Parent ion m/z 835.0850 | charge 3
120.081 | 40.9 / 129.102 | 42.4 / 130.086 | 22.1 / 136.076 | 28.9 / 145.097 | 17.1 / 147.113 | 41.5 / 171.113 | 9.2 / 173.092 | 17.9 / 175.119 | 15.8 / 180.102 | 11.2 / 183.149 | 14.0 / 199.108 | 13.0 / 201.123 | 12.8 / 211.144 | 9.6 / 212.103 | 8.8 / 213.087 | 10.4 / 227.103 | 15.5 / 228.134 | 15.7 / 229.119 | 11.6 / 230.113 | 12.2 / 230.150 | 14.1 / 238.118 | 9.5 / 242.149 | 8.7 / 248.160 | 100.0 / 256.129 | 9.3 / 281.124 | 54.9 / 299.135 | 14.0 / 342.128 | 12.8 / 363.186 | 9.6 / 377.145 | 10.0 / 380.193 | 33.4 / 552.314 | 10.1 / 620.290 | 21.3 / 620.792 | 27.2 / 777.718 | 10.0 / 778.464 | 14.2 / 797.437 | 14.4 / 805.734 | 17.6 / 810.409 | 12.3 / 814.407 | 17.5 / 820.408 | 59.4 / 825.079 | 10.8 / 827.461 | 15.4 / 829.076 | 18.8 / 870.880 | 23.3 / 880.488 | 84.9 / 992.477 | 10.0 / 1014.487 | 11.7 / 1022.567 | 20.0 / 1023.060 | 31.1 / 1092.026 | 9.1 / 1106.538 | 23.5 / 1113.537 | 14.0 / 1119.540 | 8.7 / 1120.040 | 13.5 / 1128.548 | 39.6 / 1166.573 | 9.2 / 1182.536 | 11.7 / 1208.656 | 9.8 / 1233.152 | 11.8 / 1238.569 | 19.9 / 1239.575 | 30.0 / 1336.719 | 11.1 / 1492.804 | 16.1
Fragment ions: 120.081: imm. F, 129.102: y1-H2O, 130.086: y1-NH3, 136.076: imm. Y, 145.097: a2, 147.113: y1, 173.092: b2, 230.150: y2-H2O, 242.149: internal AVA, 248.160: y2, 256.129: b3-H2O, 363.186: y3, 777.718: y21^3+, 778.464: y14^2+, 829.076: prec-H2O^3+, 1014.487: b19^2+, 1119.540: b21-H2O^2+, 1120.040: b21-NH3^2+, 1128.548: b21^2+
What it could be:
  TATESFASDPILYRPVAVALDTK plus a calcium ion in place of two protons (+37.947 Da), site not determined | possible

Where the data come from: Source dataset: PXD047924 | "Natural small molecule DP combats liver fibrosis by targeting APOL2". Sample organism: Homo sapiens. Sample details: strain: LX-2; material: hepatic stellate cell lysate (in vitro labeling); comparison: 10 µM DP-PT probe versus 10 µM DP-PT probe plus 50 µM DP. The sample was digested using trypsin. Peptides were fragmented with HCD and the spectra were recorded on Q Exactive.